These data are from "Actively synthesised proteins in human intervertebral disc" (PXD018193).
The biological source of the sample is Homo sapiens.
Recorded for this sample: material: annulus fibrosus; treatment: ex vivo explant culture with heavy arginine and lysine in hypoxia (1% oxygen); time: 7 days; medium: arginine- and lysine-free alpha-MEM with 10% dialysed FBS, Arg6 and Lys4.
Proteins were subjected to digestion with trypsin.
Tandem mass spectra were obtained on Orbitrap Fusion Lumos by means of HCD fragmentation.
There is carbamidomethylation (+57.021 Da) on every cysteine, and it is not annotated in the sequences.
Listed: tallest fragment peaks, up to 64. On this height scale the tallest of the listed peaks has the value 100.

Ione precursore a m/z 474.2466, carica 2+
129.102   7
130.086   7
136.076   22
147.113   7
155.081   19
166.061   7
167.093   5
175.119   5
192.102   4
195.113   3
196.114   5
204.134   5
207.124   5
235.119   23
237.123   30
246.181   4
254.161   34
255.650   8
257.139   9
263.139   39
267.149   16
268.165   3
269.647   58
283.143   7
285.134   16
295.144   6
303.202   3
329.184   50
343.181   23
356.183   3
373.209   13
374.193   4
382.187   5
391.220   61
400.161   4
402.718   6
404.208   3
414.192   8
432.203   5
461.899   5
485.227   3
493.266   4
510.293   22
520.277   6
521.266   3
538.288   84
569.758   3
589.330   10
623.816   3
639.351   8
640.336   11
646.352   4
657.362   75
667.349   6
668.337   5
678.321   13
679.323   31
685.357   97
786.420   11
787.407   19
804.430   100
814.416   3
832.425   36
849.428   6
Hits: {"RPHFFFP": "95%"}
PTMs: none
Precursor error: -2.9 ppm
Intensity explained: 67%
Backbone bonds with an ion: 5 of 6
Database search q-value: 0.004
Protein match: Clusterin (CLU, P10909)
Residues: 215-221
Measured neutral mass: 946.479 Da
Peptide ends: one end was not made by the enzyme
Order taken from the database: R1-P2
Fragment assignments: 263.14: y2 | 254.16: b2 | 391.22: b3 | 538.29: b4 | 269.65: b4(2+) | 685.36: b5 | 343.18: b5(2+) | 832.43: b6 | 373.21: b3-H2O | 374.19: b3-NH3 | 520.28: b4-H2O | 521.27: b4-NH3 | 667.35: b5-H2O | 814.42: b6-H2O | 510.29: a4 | 657.36: a5 | 804.43: a6 | 207.12: internal PH-CO | 235.12: internal PH | 257.14: internal HF-CO | 267.15: internal FF-CO | 285.13: internal HF | 295.14: internal FF | 382.19: internal PHF | 432.20: internal HFF